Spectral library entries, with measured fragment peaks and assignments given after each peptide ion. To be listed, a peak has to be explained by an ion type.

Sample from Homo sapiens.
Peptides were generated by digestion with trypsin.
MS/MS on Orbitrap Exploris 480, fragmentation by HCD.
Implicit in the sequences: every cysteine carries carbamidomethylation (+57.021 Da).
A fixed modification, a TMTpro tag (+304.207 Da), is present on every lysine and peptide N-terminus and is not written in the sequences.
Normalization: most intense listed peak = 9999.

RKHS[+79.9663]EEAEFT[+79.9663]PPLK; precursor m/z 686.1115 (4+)
110.071  433 "immonium H";
120.081  1285 "immonium F";
305.215  917 "intact tag";
331.232  2077 "y3²⁺";
379.758  4318 "y4²⁺";
421.277  820 "y5-H3PO4²⁺";
451.320  6493 "y1";
509.605  618 "b7³⁺";
515.842  651 "b3²⁺";
550.351  827 "b4-H3PO4²⁺";
552.619  856 "b8³⁺";
564.404  3789 "y2";
661.457  9999 "y3";
679.396  634 "b6-H3PO4²⁺";
714.916  706 "b7-H3PO4²⁺";
758.509  2199 "y4";
779.434  3410 "b8-H3PO4²⁺";
828.422  703 "b8²⁺";
852.971  1157 "b9-H3PO4²⁺";
943.472  701 "b10-H3PO4²⁺"
Assignment confidence: very high

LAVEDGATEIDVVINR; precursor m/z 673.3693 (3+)
158.093  832 "y1-NH3";
175.119  2099 "y1";
227.067  1380 "int ED-H2O";
229.118  854 "int VE";
231.097  1553 "int TE";
245.077  1289 "int ED";
272.135  1484 "y2-NH3";
289.163  1036 "y2";
305.215  2389 "intact tag";
344.145  865 "int VED";
402.246  2191 "y3";
418.298  3303 "b1";
489.336  9657 "b2";
501.314  3693 "y4";
588.404  9999 "b3";
600.382  6210 "y5";
715.409  7792 "y6";
717.448  3913 "b4";
828.494  5854 "y7";
832.472  2597 "b5";
889.495  3989 "b6";
932.542  975 "a7";
957.538  2580 "y8";
960.529  2261 "b7";
1043.574  1054 "b8-H2O";
1058.589  1999 "y9"
Assignment confidence: high

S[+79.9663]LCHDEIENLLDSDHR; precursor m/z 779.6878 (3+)
110.071  7284 "immonium H";
175.119  2927 "y1";
253.093  1141 "int HD";
294.167  792 "y2-H2O";
295.151  618 "y2-NH3";
305.215  1129 "intact tag";
312.178  9999 "y2";
392.709  495 "b4-H3PO4²⁺";
450.222  6987 "b5-H3PO4²⁺";
487.320  1728 "b2-H3PO4";
499.210  1903 "b5²⁺";
514.237  2346 "y4";
514.743  6225 "b6-H3PO4²⁺";
563.731  2893 "b6²⁺";
571.287  965 "b7-H3PO4²⁺";
629.265  1328 "y5";
635.806  941 "b8-H3PO4²⁺";
636.313  1197 "b8-H3PO4²⁺ M+1";
647.350  3418 "b3-H3PO4";
684.800  537 "b8²⁺";
692.831  1163 "b9-H3PO4²⁺";
728.333  449 "y12²⁺";
742.350  2081 "y6";
745.326  506 "b3";
749.371  471 "b10-H3PO4²⁺";
855.430  1106 "y7";
969.475  1488 "y8";
1028.489  652 "b6-H3PO4";
1080.501  590 "y9-H2O";
1081.499  768 "y9-NH3";
1098.517  2473 "y9";
1211.601  1128 "y10";
1322.631  507 "y11-H2O";
1340.647  633 "y11";
1341.646  771 "y11 M+1";
1455.671  698 "y12";
1456.677  721 "y12 M+1"
Assignment confidence: very high